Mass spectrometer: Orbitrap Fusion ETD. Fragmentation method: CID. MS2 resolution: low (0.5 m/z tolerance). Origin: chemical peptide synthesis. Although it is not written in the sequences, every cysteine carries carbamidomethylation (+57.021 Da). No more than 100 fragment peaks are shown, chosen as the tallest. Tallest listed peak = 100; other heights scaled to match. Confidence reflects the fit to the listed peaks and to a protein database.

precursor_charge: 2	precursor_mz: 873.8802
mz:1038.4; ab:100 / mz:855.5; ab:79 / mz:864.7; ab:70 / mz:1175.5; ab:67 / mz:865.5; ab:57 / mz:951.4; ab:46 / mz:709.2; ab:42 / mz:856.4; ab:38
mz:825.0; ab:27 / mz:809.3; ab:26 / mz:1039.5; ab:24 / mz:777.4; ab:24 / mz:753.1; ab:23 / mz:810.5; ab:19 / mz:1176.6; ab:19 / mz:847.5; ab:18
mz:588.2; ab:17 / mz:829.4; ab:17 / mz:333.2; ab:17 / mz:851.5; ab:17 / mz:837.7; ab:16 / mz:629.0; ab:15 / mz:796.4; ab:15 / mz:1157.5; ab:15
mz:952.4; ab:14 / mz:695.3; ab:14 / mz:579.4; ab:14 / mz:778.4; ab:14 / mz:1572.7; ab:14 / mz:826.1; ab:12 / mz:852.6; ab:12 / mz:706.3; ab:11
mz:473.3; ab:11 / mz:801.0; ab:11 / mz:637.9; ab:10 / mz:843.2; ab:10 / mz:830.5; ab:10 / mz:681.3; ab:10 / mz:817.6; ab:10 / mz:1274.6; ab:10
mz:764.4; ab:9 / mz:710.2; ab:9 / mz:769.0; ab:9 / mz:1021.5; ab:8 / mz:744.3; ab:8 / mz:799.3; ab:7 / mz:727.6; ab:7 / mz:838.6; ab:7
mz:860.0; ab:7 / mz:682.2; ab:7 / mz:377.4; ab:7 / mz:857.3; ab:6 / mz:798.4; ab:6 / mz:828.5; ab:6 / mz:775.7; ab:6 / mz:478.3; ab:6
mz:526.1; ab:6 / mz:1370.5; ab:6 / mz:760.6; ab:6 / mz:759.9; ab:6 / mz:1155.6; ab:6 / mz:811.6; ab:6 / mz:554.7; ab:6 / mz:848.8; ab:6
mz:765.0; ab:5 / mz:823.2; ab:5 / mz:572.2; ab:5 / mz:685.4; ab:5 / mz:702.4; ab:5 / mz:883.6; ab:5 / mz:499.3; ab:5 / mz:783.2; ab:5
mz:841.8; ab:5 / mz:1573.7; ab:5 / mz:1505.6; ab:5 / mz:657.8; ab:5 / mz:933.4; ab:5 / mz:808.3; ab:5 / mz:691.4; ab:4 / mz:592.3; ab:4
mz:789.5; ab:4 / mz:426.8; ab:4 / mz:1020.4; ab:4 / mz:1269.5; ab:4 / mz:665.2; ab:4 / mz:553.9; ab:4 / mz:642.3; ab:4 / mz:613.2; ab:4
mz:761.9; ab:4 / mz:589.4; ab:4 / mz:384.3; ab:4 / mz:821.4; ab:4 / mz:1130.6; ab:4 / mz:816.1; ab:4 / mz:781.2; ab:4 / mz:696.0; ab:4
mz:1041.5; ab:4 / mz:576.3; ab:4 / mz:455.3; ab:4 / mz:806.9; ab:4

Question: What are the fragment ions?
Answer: 455.3 -> b4-H2O; 473.3 -> b4; 478.3 -> y4; 572.2 -> b5; 579.4 -> y11-H2O++; 588.2 -> y11++; 592.3 -> y5; 629.0 -> y12-H2O++; 637.9 -> y12++; 681.3 -> a6; 691.4 -> b6-H2O; 695.3 -> y13++; 706.3 -> y6; 709.2 -> b6; 710.2 -> b6 isotope; 753.1 -> y14++; 777.4 -> y7; 796.4 -> b7; 817.6 -> y15++; 864.7 -> precursor-H2O++; 933.4 -> y9-H2O; 951.4 -> y9; 1020.4 -> y10-H2O; 1021.5 -> y10-NH3; 1038.4 -> y10; 1039.5 -> y10 isotope; 1041.5 -> b10; 1155.6 -> b11; 1157.5 -> y11-H2O; 1175.5 -> y11; 1176.6 -> y11 isotope; 1269.5 -> b12; 1274.6 -> y12; 1370.5 -> b13; 1572.7 -> b15; 1573.7 -> b15 isotope

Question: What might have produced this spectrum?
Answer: LEDDVHSSSANNTSDR (0.99)